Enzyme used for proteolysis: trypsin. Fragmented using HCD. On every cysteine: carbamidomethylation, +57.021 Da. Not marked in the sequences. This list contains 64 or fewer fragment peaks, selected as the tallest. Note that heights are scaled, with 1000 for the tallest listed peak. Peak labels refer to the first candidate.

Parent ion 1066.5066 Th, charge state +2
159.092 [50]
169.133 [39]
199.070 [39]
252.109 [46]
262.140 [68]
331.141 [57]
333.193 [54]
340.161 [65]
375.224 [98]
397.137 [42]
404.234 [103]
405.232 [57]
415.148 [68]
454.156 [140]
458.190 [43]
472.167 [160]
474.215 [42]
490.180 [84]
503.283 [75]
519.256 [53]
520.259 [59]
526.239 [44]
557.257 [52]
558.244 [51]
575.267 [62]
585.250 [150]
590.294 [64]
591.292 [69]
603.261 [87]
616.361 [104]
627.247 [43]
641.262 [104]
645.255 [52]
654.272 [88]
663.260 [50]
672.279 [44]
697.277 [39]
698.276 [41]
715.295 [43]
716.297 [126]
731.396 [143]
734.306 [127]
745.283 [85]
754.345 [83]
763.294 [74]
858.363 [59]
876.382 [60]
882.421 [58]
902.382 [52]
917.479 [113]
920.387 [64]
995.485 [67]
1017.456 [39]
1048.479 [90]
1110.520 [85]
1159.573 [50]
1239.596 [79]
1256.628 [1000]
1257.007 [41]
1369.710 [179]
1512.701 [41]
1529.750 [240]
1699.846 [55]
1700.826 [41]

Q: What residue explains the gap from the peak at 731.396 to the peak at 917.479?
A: The residue mass of tryptophan (W) is 186.079, which matches the gap of 186.083.

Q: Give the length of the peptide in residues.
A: It contains 18 residues.

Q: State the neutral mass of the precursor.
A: The m/z less the proton mass (1.00728), all multiplied by 2, is 2130.999 Da.

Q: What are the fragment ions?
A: imm(W) (159.09) | b2-H2O+ (199.07) | y2+ (262.14) | internal GLC (331.14) | internal PNQ (340.16) | y3+ (375.22) | b4-H2O+ (415.15) | b5-H2O+ (472.17) | b5+ (490.18) | y4+ (503.28) | internal PNQW (526.24) | a6+ (575.27) | b6-H2O+ (585.25) | b6+ (603.26) | y5+ (616.36) | y6+ (731.40) | b7-H2O+ (745.28) | b7+ (763.29) | b8-H2O+ (858.36) | b8+ (876.38) | y7+ (917.48) | y9+ (1159.57) | y10-NH3+ (1239.60) | y10+ (1256.63) | y11+ (1369.71) | y12-NH3+ (1512.70) | y12+ (1529.75) | y14+ (1699.85)

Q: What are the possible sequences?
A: ESDTGLCLPNQWDLQLDK (firm)